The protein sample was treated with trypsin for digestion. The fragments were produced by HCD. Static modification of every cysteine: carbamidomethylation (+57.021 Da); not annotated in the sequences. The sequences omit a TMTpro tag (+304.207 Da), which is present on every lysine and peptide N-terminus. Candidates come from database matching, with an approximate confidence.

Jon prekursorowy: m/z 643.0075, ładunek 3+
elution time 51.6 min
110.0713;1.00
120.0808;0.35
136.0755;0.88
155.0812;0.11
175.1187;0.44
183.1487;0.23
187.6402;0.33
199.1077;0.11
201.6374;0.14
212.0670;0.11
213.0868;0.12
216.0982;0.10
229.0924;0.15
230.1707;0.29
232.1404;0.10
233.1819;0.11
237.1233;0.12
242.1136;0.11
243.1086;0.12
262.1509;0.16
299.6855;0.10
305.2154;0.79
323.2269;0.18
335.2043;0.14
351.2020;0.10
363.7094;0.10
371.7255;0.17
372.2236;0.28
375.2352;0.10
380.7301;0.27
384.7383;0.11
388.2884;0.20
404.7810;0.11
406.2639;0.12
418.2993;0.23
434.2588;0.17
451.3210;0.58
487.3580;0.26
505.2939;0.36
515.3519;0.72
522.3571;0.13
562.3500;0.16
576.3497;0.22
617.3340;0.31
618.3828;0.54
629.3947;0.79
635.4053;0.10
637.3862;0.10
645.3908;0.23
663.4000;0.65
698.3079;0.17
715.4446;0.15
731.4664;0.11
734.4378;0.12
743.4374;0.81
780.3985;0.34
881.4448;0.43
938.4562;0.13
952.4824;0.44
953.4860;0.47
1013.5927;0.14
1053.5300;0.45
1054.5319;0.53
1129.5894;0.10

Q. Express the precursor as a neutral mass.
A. Multiplying (m/z − 1.00728) by 3 gives a neutral mass of 1926.001 Da.

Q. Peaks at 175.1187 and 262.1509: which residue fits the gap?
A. Difference 87.0322, in line with serine (S) (residue mass 87.0320).

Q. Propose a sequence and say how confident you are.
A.
- PINNMTATYNQLSR (prob. 99%)

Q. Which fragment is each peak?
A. 175.12 y_1 +R | 262.15 y_2 +S | 375.24 y_3 +L | 617.33 y_5 +NQ | 780.40 y_6 +Y | 881.44 y_7 +T | 952.48 y_8 +A | 1053.53 y_9 +T | 515.35 b_2 +PI | 629.39 b_3 +N | 743.44 b_4 +N | 1129.59 b_8-H2O | 487.36 a_2 | 715.44 a_4 | 136.08 immonium Y | 305.22 cleaved tag | 953.49 y_8 M+1 | 1054.53 y_9 M+1

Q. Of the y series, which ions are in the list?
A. y1, y2, y3, y5, y6, y7, y8 and y9.

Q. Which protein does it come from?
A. TRAF-type zinc finger domain-containing protein 1 (TRAFD1, O14545), residues 454 to 467.

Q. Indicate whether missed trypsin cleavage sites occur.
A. No.

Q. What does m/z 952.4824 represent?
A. That's y_8 at m/z 952.4824, in other words the last 8 residues (ATYNQLSR), charge 1+.